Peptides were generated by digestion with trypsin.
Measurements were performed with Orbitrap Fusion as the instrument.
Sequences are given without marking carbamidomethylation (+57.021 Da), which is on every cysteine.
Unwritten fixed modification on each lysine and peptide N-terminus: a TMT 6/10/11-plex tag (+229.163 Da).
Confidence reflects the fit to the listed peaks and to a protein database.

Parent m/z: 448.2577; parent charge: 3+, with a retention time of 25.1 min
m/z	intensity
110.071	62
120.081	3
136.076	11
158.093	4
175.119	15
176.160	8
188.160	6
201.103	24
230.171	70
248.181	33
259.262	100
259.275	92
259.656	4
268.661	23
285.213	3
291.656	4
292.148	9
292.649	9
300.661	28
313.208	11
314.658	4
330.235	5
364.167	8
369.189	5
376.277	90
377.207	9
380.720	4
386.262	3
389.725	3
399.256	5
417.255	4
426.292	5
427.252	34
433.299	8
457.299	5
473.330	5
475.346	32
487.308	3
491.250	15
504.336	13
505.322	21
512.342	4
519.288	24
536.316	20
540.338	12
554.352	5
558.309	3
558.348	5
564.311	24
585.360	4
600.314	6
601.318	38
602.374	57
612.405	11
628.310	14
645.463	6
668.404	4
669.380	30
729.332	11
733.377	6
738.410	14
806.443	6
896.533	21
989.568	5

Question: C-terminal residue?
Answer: Lysine (K).

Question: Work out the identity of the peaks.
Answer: 376.28 (y1 +K), 505.32 (y2 +E), 602.37 (y3 +P), 377.21 (b1 +M[Oxidation]), 491.25 (b2 +N), 628.31 (b3 +H), 314.66 (b3^2), 487.31 (y2-H2O), 427.25 (b2-CH4SO), 564.31 (b3-CH4SO), 600.31 (a3), 110.07 (immonium H), 230.17 (cleaved tag)

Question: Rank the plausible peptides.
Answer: M[Oxidation]NHLPEK (prob. 0.99)

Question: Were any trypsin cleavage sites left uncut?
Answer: None were missed.

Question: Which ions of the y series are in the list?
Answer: y1, y2 and y3.